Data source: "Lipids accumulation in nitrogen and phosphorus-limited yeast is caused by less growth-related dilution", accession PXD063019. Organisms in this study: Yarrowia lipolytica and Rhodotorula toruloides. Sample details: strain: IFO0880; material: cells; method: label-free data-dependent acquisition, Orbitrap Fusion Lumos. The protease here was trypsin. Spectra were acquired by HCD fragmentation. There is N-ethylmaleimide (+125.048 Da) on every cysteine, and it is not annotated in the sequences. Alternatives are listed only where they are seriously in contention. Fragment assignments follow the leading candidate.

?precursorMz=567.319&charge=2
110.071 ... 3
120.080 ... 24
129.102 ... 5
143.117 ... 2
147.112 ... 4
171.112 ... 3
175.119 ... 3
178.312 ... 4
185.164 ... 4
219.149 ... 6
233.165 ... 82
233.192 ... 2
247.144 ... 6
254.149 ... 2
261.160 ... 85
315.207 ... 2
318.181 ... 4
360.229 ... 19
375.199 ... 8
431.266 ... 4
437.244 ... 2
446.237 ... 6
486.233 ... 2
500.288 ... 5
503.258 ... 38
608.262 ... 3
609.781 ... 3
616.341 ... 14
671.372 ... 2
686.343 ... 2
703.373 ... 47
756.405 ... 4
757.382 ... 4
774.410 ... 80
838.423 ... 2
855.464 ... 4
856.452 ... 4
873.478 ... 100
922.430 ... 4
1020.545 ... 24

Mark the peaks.
y1: 147.112
y3: 375.199
y4: 446.237
y5: 503.258
y6: 616.341
y7: 703.373
y8: 774.410
y9++: 437.244
y10: 1020.545
b2: 261.160
b3: 360.229
b4: 431.266
b9: 873.478
y1-H2O: 129.102
y5-NH3: 486.233
y7-NH3: 686.343
y8-H2O: 756.405
y8-NH3: 757.382
b5-H2O: 500.288
b9-H2O: 855.464
b9-NH3: 856.452
a2: 233.165
VA-CO internal: 143.117
VA internal: 171.112
FV-CO internal: 219.149
FV internal: 247.144
FVA internal: 318.181
Imm-F: 120.080

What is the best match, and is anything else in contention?
#1 IFVASIGANNK - 99%

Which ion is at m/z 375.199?
The annotation at m/z 375.199 is y3, which stands for the last 3 residues (NNK), charge 1+.